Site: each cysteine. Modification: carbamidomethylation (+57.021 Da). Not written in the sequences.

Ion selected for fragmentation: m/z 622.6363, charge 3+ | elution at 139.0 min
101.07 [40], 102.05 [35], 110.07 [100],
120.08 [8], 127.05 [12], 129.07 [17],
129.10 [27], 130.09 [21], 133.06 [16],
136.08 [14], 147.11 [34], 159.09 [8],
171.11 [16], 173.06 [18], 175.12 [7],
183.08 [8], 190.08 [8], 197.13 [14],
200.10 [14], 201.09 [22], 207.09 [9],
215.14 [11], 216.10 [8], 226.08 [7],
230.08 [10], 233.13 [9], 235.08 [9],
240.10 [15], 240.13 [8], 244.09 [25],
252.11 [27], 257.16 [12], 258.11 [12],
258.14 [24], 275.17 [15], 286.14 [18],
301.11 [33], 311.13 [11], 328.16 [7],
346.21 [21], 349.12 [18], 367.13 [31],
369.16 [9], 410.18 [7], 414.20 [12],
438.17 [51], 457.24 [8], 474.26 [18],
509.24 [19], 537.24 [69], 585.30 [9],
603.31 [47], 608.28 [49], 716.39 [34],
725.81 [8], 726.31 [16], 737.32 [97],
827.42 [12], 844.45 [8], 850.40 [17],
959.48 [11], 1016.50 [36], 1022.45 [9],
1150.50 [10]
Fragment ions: immonium Q = 101.07, immonium E = 102.05, immonium H = 110.07, y1-H2O = 129.10, y1-NH3 = 130.09, y1 = 147.11, internal AV = 171.11, internal GD = 173.06, internal AE-H2O = 183.08, internal QA = 200.10, internal AE = 201.09, internal DQ-CO = 216.10, internal ND = 230.08, b2-NH3 = 235.08, internal EQ-H2O = 240.10, internal DQ = 244.09, b2 = 252.11, y2-H2O = 257.16, internal EQ = 258.11, y2-NH3 = 258.14, y2 = 275.17, internal DAV = 286.14, internal NDA = 301.11, internal QAQ = 328.16, y3 = 346.21, b3-H2O = 349.12, b3 = 367.13, b7²⁺ = 369.16, a4 = 410.18, internal LGDQ = 414.20, b4 = 438.17, y4-NH3 = 457.24, y4 = 474.26, a5 = 509.24, b5 = 537.24, y5-H2O = 585.30, y5 = 603.31, b6 = 608.28, y6 = 716.39, b7 = 737.32, y7-NH3 = 827.42, y7 = 844.45, b8 = 850.40, y8 = 959.48, y9 = 1016.50, b10 = 1022.45, b11 = 1150.50
Match: HNDAVAELGDQIEQAQK
Chance of being right: 99%
Modified residues: none | Molecular formula: C77H124N24O30 | Calculated mass: 1864.8915 Da | Backbone bonds with an ion: 15 of 16 | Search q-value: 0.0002

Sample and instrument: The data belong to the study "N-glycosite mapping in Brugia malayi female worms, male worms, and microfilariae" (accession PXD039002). Species of origin: Brugia malayi. The proteins were cleaved with trypsin. Acquisition instrument: Q Exactive.